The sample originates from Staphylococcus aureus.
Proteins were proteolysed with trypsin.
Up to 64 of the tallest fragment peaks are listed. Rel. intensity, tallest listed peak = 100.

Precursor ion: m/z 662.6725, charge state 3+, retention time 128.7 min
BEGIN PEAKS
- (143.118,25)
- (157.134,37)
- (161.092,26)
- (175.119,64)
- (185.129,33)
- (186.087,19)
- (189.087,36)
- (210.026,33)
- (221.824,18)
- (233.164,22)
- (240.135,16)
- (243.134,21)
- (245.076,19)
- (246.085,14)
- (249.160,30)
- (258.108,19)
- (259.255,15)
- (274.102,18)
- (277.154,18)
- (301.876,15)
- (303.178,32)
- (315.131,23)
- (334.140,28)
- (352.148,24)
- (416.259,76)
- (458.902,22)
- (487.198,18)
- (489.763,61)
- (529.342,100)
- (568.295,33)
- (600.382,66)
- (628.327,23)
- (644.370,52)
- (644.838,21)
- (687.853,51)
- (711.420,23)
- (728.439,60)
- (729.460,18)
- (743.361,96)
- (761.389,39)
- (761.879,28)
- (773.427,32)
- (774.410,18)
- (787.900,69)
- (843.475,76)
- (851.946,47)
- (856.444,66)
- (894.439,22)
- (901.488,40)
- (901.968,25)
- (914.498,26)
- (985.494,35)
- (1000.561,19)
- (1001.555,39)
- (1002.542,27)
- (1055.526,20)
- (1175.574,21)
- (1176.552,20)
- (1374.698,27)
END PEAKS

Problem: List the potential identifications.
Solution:
#1 KQELEDLESADQALLQR (confidence 0.90)

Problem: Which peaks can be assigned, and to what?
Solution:
175.119,y1
303.178,y2
416.259,y3
529.342,y4
600.382,y5
728.439,y6
843.475,y7
914.498,y8
1001.555,y9
628.327,b5
743.361,b6
856.444,b7
985.494,b8
711.420,y6-17
240.135,b2-17
274.102,internal SAD
315.131,internal ADQ

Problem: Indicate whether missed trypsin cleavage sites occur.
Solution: 1 altogether: after K1.

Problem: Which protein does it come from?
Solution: DNA repair protein RecN (G0Y31_07795, A0A6G4N5G1), residues 173 to 189; number of other genes with the same peptide: 3.